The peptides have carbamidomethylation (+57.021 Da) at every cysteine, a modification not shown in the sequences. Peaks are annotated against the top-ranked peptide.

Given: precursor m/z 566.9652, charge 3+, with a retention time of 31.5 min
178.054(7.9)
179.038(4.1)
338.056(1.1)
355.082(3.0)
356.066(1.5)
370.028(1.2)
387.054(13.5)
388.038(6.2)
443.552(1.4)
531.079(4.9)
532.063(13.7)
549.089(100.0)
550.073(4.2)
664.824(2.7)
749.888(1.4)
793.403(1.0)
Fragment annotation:
- y12^2, 749.89
- y13^2 +S, 793.40
Best hit: ISEWLAEHPYVNLK (0.60) or something else (0.40)
Measured neutral mass: 1697.874 Da

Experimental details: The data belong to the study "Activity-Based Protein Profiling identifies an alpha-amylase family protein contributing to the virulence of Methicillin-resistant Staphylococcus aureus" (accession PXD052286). Sample: Staphylococcus aureus. The sample: strain: USA300 JE2; material: cells; medium: tryptic soy agar with 100 mM MgCl2; time: 24 h growth; extract: streptavidin enrichment of probe-labelled proteins. Digestion: trypsin. Which instrument and fragmentation? LTQ Orbitrap and CID.